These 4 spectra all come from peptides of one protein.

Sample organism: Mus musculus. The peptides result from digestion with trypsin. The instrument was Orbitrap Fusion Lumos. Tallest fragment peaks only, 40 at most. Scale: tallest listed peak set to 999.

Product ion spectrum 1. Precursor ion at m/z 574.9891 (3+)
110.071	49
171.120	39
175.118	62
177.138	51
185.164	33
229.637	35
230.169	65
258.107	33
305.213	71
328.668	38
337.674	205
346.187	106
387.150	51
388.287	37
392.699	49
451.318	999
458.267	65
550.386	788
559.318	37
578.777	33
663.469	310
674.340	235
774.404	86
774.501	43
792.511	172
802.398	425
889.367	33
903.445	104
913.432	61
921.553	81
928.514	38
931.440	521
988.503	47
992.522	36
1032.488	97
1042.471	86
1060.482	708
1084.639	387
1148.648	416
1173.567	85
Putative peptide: (+304.21)-H(+15.99)TDQEELVK(+304.21)
Probability correct: 0.90
Identified fragments: 451.318 [y1]; 550.386 [y2]; 663.469 [y3]; 792.511 [y4]; 921.553 [y5]; 458.267 [b1]; 229.637 [b1^2+]; 559.318 [b2]; 674.340 [b3]; 337.674 [b3^2+]; 802.398 [b4]; 931.440 [b5]; 1060.482 [b6]; 1173.567 [b7]; 774.501 [y4-H2O]; 328.668 [b3-H2O^2+]; 392.699 [b4-H2O^2+]; 913.432 [b5-H2O]; 1042.471 [b6-H2O]; 578.777 [b7-NH3^2+]; 774.404 [a4]; 903.445 [a5]; 1032.488 [a6]; 258.107 [int. QE]; 387.150 [int. QEE]; 110.071 [Imm-H]; 305.213 [whole tag]

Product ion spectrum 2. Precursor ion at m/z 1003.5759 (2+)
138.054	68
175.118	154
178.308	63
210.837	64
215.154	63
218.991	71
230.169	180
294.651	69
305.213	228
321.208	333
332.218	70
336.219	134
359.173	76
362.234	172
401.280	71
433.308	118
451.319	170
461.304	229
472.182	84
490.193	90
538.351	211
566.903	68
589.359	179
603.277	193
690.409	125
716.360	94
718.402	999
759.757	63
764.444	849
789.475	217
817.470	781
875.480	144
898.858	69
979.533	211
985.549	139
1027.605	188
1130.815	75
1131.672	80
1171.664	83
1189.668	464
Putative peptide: (+304.21)-GVQEVPLSQPESK(+304.21)
Probability correct: 0.99
Identified fragments: 451.319 [y1]; 538.351 [y2]; 764.444 [y4]; 979.533 [y6]; 1189.668 [y8]; 362.234 [b1]; 461.304 [b2]; 589.359 [b3]; 718.402 [b4]; 817.470 [b5]; 1027.605 [b7]; 875.480 [y5-NH3]; 1171.664 [y8-H2O]; 433.308 [a2]; 690.409 [a4]; 789.475 [a5]; 305.213 [whole tag]

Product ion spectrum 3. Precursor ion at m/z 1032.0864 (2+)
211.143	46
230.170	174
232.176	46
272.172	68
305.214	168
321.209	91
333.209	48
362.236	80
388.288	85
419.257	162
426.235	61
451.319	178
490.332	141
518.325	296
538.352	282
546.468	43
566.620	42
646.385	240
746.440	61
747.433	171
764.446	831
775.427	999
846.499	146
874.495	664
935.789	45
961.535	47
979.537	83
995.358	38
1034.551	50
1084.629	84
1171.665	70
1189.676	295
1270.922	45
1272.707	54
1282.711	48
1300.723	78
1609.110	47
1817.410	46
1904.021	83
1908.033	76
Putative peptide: (+304.21)-GGVQEVPLSQPESK(+304.21)
Probability correct: 0.99
Identified fragments: 451.319 [y1]; 538.352 [y2]; 764.446 [y4]; 979.537 [y6]; 1189.676 [y8]; 362.236 [b1]; 419.257 [b2]; 518.325 [b3]; 646.385 [b4]; 775.427 [b5]; 874.495 [b6]; 1084.629 [b8]; 1171.665 [b9]; 746.440 [y4-H2O]; 961.535 [y6-H2O]; 490.332 [a3]; 747.433 [a5]; 846.499 [a6]; 211.143 [int. PL]; 426.235 [int. PLSQ]; 305.214 [whole tag]

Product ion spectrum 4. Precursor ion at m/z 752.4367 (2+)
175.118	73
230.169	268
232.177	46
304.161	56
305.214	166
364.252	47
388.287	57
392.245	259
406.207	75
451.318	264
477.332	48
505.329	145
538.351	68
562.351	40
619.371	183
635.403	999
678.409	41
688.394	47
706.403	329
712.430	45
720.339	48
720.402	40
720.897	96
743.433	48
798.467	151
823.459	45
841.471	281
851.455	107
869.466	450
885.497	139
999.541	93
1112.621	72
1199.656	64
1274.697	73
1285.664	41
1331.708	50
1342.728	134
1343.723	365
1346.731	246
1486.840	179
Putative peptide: (+304.21)-SLNSYPSK(+304.21)
Probability correct: 0.99
Identified fragments: 451.318 [y1]; 538.351 [y2]; 635.403 [y3]; 798.467 [y4]; 885.497 [y5]; 999.541 [y6]; 1112.621 [y7]; 392.245 [b1]; 505.329 [b2]; 619.371 [b3]; 706.403 [b4]; 869.466 [b5]; 688.394 [b4-H2O]; 851.455 [b5-H2O]; 364.252 [a1]; 477.332 [a2]; 678.409 [a4]; 841.471 [a5]; 743.433 [precursor-H2O^2+]; 305.214 [whole tag]

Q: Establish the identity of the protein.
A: Collagen alpha-3(VI) chain (Col6a3, E9PWQ3).